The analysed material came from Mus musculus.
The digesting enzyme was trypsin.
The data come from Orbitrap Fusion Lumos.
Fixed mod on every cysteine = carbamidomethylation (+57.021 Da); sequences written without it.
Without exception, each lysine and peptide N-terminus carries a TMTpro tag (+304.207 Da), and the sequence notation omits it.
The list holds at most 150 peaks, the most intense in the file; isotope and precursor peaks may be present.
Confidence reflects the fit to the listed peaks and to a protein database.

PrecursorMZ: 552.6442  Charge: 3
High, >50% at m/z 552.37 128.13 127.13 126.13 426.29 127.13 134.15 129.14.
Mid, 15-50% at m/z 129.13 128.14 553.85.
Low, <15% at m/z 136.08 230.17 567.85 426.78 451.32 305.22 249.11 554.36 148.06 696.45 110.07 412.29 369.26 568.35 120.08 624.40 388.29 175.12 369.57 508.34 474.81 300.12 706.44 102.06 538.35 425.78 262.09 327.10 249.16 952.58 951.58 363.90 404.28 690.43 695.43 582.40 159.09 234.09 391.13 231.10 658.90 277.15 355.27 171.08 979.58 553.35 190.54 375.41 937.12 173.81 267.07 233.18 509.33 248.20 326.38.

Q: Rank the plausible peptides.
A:
- KNPWLCTE [almost certain, 99%]

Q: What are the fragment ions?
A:
- 102.06: immonium E
- 126.13: reporter ion
- 127.13: reporter ion
- 127.13: reporter ion
- 128.13: reporter ion
- 128.14: reporter ion
- 129.13: reporter ion
- 129.14: reporter ion
- 134.15: reporter ion
- 148.06: y1
- 159.09: immonium W
- 231.10: y2-H2O
- 249.11: y2
- 305.22: intact tag
- 369.26: b1++
- 391.13: y3-H2O
- 426.29: b2++
- 426.78: b2++ iso1
- 474.81: b3++
- 567.85: b4++
- 624.40: b5++